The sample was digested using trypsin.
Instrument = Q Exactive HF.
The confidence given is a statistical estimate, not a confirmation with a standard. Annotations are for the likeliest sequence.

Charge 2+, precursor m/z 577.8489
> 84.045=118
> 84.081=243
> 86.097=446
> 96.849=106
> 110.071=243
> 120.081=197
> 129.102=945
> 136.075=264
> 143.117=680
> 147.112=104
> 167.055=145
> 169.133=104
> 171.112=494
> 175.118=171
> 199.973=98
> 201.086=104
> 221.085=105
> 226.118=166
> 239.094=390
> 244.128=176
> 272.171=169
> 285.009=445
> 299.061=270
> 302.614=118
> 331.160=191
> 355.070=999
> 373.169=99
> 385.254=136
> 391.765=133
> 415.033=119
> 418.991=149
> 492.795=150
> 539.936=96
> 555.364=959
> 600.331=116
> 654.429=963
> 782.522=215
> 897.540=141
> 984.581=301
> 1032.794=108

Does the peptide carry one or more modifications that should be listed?
Negative.

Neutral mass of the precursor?
Take the m/z, subtract 1.00728, multiply what remains by 2, and you get 1153.683 Da.

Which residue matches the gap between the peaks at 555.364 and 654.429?
The distance between the peaks is 99.065, which fits the residue mass of valine (V), 99.068.

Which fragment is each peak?
84.081	Imm-K-NH3
86.097	Imm-L/I
143.117	a2
171.112	b2
175.118	y1
244.128	internal DK
272.171	y2
331.160	internal SDK
373.169	b4
385.254	y3
391.765	y7^2
492.795	y9^2
555.364	y5
600.331	b6
654.429	y6
782.522	y7
897.540	y8
984.581	y9

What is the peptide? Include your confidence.
GLSDKVGLLPR
Reliability: 99%
Alternatives: nothing close

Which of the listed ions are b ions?
b2, b4 and b6.

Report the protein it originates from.
Alpha-mannosidase (ASPBRDRAFT_115517, A0A1L9UVH3), residues 512 to 522.

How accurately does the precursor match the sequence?
Compared with the calculated m/z (577.8482), the error amounts to +1.2 ppm.

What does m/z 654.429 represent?
m/z 654.429 is y6: the last 6 residues (VGLLPR), charge 1+.